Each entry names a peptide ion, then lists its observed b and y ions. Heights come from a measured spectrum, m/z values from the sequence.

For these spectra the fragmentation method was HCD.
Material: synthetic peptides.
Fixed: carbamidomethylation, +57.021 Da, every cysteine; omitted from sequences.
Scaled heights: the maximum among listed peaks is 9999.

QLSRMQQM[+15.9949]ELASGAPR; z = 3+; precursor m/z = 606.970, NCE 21
242.150 586 (b2), 272.172 693 (y2), 343.209 210 (y3), 372.695 197 (b6(2+)), 400.230 2883 (y4)
474.234 283 (y9(2+)), 487.262 6391 (y5), 510.242 1065 (b8(2+)), 538.264 705 (y10(2+)), 558.299 9999 (y6)
574.763 4697 (b9(2+)), 631.305 3442 (b10(2+)), 666.824 2365 (b11(2+)), 667.813 637 (y12(2+)), 671.383 2431 (y7)
710.340 819 (b12(2+)), 789.380 3664 (y14(2+)), 800.426 1131 (y8), 845.922 245 (y15(2+)), 872.441 318 (b7)
947.461 699 (y9)

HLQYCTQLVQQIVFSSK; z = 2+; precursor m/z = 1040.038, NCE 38
147.113 2306 (y1), 234.145 2722 (y2), 251.150 9999 (b2), 321.177 4311 (y3), 379.209 3174 (b3)
468.245 6171 (y4), 522.750 1977 (b8(2+)), 542.272 2486 (b4), 567.314 3554 (y5), 572.284 726 (b9(2+))
700.343 1092 (b11(2+)), 702.303 2012 (b5), 803.350 791 (b6), 808.456 745 (y7), 931.409 3933 (b7)
1044.493 6533 (b8), 1143.562 4443 (b9), 1271.620 1153 (b10)

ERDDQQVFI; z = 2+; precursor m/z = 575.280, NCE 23
132.102 762 (y1), 279.170 6000 (y2), 286.151 88 (b2), 322.635 118 (b5(2+)), 378.239 224 (y3)
386.665 1793 (b6(2+)), 436.199 2876 (b7(2+)), 509.733 1422 (b8(2+)), 516.205 152 (b4), 644.263 358 (b5)
772.322 3186 (b6), 871.390 9999 (b7), 1018.459 1828 (b8)

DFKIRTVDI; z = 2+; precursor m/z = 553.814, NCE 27
132.102 923 (y1), 247.129 2143 (y2), 263.103 1039 (b2), 330.695 74 (b5(2+)), 346.197 80 (y3)
381.219 208 (b6(2+)), 391.198 410 (b3), 422.766 5800 (y7(2+)), 430.753 3132 (b7(2+)), 488.267 6225 (b8(2+))
496.300 9999 (y8(2+)), 504.282 906 (b4), 603.346 3496 (y5), 660.383 422 (b5), 716.430 7812 (y6)
761.430 289 (b6), 844.525 4453 (y7), 860.499 1830 (b7), 975.526 1288 (b8)

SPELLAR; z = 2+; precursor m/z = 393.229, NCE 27
175.119 831 (y1), 185.092 2126 (b2), 236.666 30 (y4(2+)), 246.156 1256 (y2), 301.187 10 (y5(2+))
314.135 1317 (b3), 349.713 9999 (y6(2+)), 359.240 2881 (y3), 427.219 266 (b4), 472.324 4687 (y4)
540.303 52 (b5), 601.367 5908 (y5), 611.340 109 (b6), 698.420 567 (y6)

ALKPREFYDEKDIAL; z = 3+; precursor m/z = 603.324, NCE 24
132.102 2634 (y1), 185.128 1947 (b2), 203.139 1948 (y2), 313.223 205 (b3), 316.223 355 (y3)
503.279 360 (b8(2+)), 560.793 865 (b9(2+)), 625.314 491 (b10(2+)), 688.388 614 (y6), 689.362 1095 (b11(2+))
746.875 2754 (b12(2+)), 748.375 9999 (y12(2+)), 803.415 3081 (y7), 803.417 3081 (b13(2+)), 812.422 4760 (y13(2+))
838.936 2272 (b14(2+)), 842.488 313 (b7)

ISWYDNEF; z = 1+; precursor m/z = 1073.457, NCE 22
387.203 1844 (b3), 409.172 455 (y3), 524.199 1219 (y4), 550.266 2101 (b4), 665.293 3244 (b5)
687.262 3906 (y5), 779.336 2727 (b6), 873.341 7260 (y6), 908.378 9999 (b7), 960.373 492 (y7)

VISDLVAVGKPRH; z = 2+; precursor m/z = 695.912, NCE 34
156.077 1605 (y1), 213.160 4221 (b2), 300.192 655 (b3), 312.178 194 (y2), 347.211 182 (y6(2+))
382.730 594 (y7(2+)), 409.231 3335 (y3), 415.219 5883 (b4), 432.264 625 (y8(2+)), 488.806 587 (y9(2+))
528.303 1933 (b5), 537.326 958 (y4), 546.320 306 (y10(2+)), 589.836 1813 (y11(2+)), 594.347 6801 (y5)
618.377 121 (b12(2+)), 646.378 528 (y12(2+)), 693.415 4233 (y6), 698.408 616 (b7), 764.453 9999 (y7)
863.521 5219 (y8), 976.605 1833 (y9), 1091.632 1149 (y10), 1178.664 5825 (y11), 1235.747 195 (b12)
1291.748 253 (y12)

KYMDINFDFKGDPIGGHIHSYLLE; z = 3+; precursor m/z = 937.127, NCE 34
148.060 6337 (y1), 261.145 9999 (y2), 292.166 5467 (b2), 374.229 917 (y3), 383.184 570 (b6(2+))
423.206 4506 (b3), 538.233 7389 (b4), 624.324 1778 (y5), 651.317 4521 (b5), 668.356 859 (y12(2+))
737.837 4242 (b12(2+)), 754.381 1118 (y14(2+)), 761.383 4459 (y6), 765.360 2763 (b6), 874.467 1279 (y7)
912.428 2039 (b7), 968.457 2456 (b17(2+)), 1024.999 1087 (b18(2+)), 1027.455 5837 (b8), 1068.547 1591 (y9)
1125.569 2899 (y10), 1174.524 2242 (b9), 1335.706 2860 (y12)